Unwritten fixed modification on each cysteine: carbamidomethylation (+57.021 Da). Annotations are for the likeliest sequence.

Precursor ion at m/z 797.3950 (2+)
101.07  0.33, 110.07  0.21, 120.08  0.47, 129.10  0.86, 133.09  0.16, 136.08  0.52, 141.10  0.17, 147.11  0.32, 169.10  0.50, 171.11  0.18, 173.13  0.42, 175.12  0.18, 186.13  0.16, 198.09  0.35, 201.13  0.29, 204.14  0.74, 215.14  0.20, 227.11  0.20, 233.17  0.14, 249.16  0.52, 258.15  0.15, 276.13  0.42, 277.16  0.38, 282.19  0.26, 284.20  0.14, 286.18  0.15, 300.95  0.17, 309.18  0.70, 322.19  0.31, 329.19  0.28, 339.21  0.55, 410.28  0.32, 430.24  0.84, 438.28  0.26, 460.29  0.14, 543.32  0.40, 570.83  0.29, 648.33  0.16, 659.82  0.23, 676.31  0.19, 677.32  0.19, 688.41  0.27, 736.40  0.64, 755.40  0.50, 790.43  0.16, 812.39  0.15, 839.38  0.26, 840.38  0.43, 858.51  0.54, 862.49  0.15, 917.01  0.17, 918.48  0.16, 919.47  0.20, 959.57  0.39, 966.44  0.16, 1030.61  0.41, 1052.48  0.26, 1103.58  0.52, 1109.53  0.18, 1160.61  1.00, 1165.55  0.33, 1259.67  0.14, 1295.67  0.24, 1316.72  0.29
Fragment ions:
147.11,y1 +K
204.14,y2 +G
430.24,y4 +PE
543.32,y5 +L
755.40,y7 +PD
277.16,b2 +YL
676.31,b5 +FDH
839.38,b6 +Y
129.10,y1-H2O
186.13,y2-H2O
249.16,a2
648.33,a5
110.07,immonium H
120.08,immonium F
136.08,immonium Y
Peptide: YLFDHYPDLPEGK (firm, 99%)
PTMs: none | Molecular formula: C76H104N16O22 | Theoretical neutral mass: 1592.7511 Da | Error: +15.3 ppm | Share of listed intensity explained: 31% | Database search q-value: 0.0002 | Source protein: Ribonuclease 3 (rnc, A0AAW9KB63) | Position in protein: 62-74 | Protein's organism: Carnobacterium maltaromaticum | Observed mass: 1592.775 Da | Residues whose order the peaks leave open: Y1-L2, F3-H5, P7-D8, P10-E11

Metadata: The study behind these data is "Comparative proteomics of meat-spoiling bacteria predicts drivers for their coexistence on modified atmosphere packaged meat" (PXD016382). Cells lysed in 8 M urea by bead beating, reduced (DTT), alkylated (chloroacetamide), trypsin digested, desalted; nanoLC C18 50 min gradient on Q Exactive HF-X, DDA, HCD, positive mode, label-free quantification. The sample: material: bacterial cells; medium: meat simulation medium; time: exponential growth phase. The digesting enzyme was trypsin. Fragmentation was carried out by HCD, with Q Exactive HF-X as the instrument.